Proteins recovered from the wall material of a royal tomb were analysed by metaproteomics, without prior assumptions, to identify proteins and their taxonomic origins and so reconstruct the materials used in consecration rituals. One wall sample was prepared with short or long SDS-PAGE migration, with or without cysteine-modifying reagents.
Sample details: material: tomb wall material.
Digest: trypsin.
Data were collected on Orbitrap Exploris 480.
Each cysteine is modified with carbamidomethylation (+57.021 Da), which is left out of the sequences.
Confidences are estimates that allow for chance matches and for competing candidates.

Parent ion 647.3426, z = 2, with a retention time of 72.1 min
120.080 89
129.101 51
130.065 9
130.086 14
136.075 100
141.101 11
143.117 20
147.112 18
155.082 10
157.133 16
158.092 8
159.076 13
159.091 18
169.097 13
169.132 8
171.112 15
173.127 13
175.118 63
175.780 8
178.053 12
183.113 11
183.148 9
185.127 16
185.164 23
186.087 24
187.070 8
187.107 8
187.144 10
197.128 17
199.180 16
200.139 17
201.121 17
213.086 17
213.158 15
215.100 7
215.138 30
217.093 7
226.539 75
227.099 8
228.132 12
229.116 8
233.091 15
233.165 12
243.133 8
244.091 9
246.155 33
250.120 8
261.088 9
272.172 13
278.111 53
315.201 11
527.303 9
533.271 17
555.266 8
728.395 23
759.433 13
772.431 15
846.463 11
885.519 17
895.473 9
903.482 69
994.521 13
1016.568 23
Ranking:
1) YNIGSLITADAR - 0.99
Modifications: none
Precursor error: -1.4 ppm
Matched intensity: 32%
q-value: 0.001
Measured neutral mass: 1292.671 Da
Order not fixed by the main ion series: Y1-N2, T8-D10
Assignments: immonium Y = 136.075, y9+ = 903.482, y1+ = 175.118, b2+ = 278.111, y2+ = 246.155, y10+ = 1016.568, y5+ = 533.271, y7+ = 759.433, y8+ = 846.463, b2-NH3+ = 261.088, y1-NH3+ = 158.092, a2+ = 250.120